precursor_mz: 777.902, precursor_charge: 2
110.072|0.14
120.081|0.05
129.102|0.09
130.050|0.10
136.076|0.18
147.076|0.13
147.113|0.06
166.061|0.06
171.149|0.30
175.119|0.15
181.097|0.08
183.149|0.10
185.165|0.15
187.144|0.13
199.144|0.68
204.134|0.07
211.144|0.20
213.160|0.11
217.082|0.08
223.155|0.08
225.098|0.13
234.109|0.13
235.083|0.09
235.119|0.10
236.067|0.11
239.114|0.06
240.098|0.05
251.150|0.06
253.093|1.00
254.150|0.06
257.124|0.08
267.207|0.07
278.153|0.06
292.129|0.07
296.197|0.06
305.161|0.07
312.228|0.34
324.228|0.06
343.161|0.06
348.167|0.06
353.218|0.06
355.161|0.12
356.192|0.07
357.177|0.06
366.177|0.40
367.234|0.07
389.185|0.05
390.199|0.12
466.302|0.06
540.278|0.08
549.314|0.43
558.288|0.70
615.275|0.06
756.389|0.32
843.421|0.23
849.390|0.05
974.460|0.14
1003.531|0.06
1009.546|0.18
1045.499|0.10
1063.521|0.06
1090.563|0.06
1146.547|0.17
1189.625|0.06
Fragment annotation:
| m/z | ion |
|---|---|
| 147.113 | y1 |
| 278.153 | y2 |
| 1003.531 | y8 |
| 1090.563 | y9 |
| 1189.625 | y10 |
| 253.093 | b2 |
| 366.177 | b3 |
| 129.102 | y1-H2O |
| 389.185 | y3-NH3 |
| 235.083 | b2-H2O |
| 348.167 | b3-H2O |
| 225.098 | a2 |
| 356.192 | internal IQN |
| 110.072 | H immonium |
Proposed sequence: DHIVSEIQNLQMK (0.99)
Mods: none; Formula: C66H111N19O22S; Bond coverage: 6 of 12; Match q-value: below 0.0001; Precursor neutral mass: 1553.789 Da

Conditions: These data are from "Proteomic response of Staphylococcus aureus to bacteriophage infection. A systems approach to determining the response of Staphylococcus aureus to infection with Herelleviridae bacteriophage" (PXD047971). Species: Staphylococcus aureus. Cells were lysed with lysostaphin and deoxycholate, reduced with TCEP, alkylated with chloroacetamide, precipitated with chloroform-methanol, digested with trypsin and desalted on C18. Analysis was by nanoLC reversed-phase C18 on a Q Exactive HF-X with nano-ESI. Experimental condition: strain: SA191REV (sequence type 239); material: cells; medium: LB. Digestion: trypsin.